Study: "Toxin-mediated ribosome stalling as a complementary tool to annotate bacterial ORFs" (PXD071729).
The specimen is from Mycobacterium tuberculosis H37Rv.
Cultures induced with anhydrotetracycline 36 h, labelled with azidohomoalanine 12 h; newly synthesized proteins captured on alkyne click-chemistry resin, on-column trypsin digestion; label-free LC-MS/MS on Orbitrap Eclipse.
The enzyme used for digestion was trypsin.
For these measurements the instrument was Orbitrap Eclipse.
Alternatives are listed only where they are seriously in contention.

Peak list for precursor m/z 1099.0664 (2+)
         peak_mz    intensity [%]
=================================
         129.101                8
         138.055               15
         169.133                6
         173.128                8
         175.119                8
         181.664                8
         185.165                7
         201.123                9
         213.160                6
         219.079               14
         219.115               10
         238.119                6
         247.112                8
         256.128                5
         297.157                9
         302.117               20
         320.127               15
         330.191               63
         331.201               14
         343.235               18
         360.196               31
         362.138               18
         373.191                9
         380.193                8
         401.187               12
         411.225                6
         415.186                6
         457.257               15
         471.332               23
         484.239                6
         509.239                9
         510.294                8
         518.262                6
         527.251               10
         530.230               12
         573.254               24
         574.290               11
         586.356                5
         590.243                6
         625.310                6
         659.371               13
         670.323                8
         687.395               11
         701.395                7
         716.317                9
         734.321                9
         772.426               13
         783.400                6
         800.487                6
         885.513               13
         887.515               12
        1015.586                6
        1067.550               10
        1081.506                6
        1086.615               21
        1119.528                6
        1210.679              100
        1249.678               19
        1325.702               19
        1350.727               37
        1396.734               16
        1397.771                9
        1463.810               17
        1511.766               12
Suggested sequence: AM(ox)TVEWITYAQSLTDKPVK
Match probability: 0.99
PTMs: oxidation on M2; Stretches of unproven order: A1-M2, V4-W6, L13-T14, P17-K19
Labelled peaks: 343.24 [y3], 471.33 [y4], 586.36 [y5], 800.49 [y7], 887.52 [y8], 1015.59 [y9], 1086.62 [y10], 1249.68 [y11], 1350.73 [y12], 1463.81 [y13], 219.08 [b2], 320.13 [b3], 734.32 [b6], 129.10 [y1-18], 256.13 [b3-64], 302.12 [b3-18], 401.19 [b4-18], 484.24 [b5-64], 530.23 [b5-18], 670.32 [b6-64], 783.40 [b7-64]